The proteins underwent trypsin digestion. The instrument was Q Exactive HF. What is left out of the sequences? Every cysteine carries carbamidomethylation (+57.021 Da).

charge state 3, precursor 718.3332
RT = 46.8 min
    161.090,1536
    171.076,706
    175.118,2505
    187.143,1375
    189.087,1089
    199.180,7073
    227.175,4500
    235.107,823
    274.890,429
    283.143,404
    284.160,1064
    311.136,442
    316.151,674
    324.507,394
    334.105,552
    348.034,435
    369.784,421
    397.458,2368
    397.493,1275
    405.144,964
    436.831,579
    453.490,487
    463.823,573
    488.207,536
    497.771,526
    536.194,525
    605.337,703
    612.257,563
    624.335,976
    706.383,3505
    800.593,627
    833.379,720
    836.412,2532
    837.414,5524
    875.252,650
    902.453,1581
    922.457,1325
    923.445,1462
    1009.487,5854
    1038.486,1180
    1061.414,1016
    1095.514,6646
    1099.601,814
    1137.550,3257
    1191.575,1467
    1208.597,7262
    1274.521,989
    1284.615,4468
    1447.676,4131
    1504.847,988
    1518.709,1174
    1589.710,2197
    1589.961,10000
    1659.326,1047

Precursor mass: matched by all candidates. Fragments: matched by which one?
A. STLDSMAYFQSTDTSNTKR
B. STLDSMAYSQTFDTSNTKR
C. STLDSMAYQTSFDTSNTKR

A
How many b and y ions match? 10 for A, 7 for B and 7 for C.

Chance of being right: 99%
Marked peaks:
175.118  y(1)
605.337  y(5)
706.383  y(6)
922.457  y(8)
1009.487  y(9)
1137.550  y(10)
1284.615  y(11)
1447.676  y(12)
1518.709  y(13)
189.087  b(2)
171.076  b(2)-H2O
284.160  b(3)-H2O
161.090  a(2)
316.151  internal LDS
334.105  internal DSM
405.144  internal DSMA